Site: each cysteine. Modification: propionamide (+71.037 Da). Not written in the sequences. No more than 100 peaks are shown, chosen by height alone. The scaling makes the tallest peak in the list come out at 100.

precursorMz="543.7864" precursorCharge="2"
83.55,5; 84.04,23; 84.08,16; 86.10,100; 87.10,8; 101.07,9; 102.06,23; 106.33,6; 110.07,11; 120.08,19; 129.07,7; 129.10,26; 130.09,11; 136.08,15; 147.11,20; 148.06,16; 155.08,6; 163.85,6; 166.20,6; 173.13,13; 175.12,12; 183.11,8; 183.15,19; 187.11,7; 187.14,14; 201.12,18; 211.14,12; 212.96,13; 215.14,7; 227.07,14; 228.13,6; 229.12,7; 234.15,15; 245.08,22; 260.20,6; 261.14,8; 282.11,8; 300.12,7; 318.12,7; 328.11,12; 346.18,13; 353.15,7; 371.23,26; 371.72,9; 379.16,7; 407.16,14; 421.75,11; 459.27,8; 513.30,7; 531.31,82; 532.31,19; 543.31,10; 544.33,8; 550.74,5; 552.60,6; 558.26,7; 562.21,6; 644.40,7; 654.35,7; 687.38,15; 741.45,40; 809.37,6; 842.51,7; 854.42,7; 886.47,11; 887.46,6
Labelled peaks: {"84.04": "E-H2O immonium", "84.08": "K-NH3 immonium", "86.10": "L/I immonium", "87.10": "L/I immonium iso1", "102.06": "a1", "129.10": "y1-H2O", "130.09": "y1-NH3", "147.11": "y1", "173.13": "internal SL-CO", "183.11": "internal SL-H2O", "183.15": "internal PL-CO", "201.12": "internal SL", "211.14": "internal PL", "227.07": "b2-H2O", "234.15": "y2", "245.08": "b2", "328.11": "b3-H2O", "371.23": "y7 2+", "421.75": "y8 2+", "513.30": "y5-H2O", "531.31": "y5", "532.31": "y5 iso1", "644.40": "y6", "741.45": "y7"}
ID: EDTPLPSLSK
How sure: very strong, 99%
Modifications: none
Precursor mass error: -2.0 ppm
Explained intensity: 60%
Bond coverage: 6 of 9
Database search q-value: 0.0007
Protein match: Rho GTPase-activating protein 35 (ARHGAP35, E1B801)
Residues: 999-1008
Protein's organism: Bos taurus
Measured neutral mass: 1085.558 Da
Residues whose order the peaks leave open: E1-D2, P6-L8

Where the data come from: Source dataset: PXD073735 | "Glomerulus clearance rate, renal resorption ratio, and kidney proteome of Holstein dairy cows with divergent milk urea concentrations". Sample from Bos taurus. Sample details: strain: German Holstein; material: kidney cortex and medulla; medium: total mixed ration, 15% crude protein. The proteins were cleaved with trypsin. Source instrument: Q Exactive HF.